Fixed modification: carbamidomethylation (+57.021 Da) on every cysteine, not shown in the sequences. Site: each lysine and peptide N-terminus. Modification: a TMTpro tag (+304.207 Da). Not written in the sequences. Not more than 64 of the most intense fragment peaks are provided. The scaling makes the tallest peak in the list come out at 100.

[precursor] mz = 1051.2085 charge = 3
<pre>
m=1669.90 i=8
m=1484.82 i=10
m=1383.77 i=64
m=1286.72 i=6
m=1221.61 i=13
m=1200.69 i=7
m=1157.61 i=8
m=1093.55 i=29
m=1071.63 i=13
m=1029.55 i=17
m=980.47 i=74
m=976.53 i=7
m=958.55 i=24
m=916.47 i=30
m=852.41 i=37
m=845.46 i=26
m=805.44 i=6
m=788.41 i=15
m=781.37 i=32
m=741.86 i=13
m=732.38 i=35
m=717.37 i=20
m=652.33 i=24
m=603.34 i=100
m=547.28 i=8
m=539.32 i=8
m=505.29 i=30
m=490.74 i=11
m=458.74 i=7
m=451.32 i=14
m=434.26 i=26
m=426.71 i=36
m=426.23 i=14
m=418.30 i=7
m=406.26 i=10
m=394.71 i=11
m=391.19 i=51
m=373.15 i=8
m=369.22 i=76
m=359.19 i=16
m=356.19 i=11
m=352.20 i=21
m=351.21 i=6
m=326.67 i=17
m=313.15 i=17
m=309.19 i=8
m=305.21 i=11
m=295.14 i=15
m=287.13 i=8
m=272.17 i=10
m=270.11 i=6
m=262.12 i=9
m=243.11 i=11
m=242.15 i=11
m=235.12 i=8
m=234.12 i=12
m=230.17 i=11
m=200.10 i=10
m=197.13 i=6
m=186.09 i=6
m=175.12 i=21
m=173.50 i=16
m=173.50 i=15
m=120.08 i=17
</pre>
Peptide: EAM[+15.9949]EAQIQNFGQTPSQLLIEPHPPR [0.99]
Chemical formula: C132[13C]7H220N36[15N]2O43S
Theoretical neutral mass: 3150.6093 Da
Error: -1.8 ppm
Explained intensity: 77%
From protein: Neurobeachin (Nbea, A0A8I6AB61)
Protein positions: 2531-2555
Protein's organism: Rattus norvegicus
Order taken from the database: N9-F10, G11-Q12, S15-Q16, P21-H22
Labelled peaks:
603.34 y(5)
369.22 y(3)
980.47 b(6)
1383.77 y(12)
852.41 b(5)
732.38 y(6)
781.37 b(4)
505.29 b(2)
916.47 b(6)-CH4SO
1093.55 b(7)
434.26 b(1)
845.46 y(7)
958.55 y(8)
652.33 b(3)
175.12 y(1)
352.20 y(3)-NH3
717.37 b(4)-CH4SO
313.15 internal PSQ
1029.55 b(7)-CH4SO
120.08 immonium F
295.14 internal PSQ-H2O
788.41 b(5)-CH4SO
426.23 internal PSQL
1071.63 y(9)
1221.61 b(8)
234.12 internal NF-CO
305.21 intact tag
243.11 internal QN
242.15 internal QI
356.19 internal IQN
1484.82 y(13)
200.10 internal AQ
406.26 a(1)
272.17 y(2)
262.12 internal NF
539.32 internal PSQLL
1157.61 b(8)-CH4SO
1669.90 y(15)
287.13 internal GQT
235.12 internal PH
186.09 internal GQ
1286.72 y(11)
351.21 y(3)-H2O

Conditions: Source organism: Rattus norvegicus. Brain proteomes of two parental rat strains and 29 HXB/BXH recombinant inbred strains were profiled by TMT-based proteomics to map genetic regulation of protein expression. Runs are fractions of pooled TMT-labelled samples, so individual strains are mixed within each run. Recorded for this sample: material: whole brain. Proteolytic enzyme: trypsin. For these measurements the instrument was Orbitrap Fusion and fragmentation was done by HCD.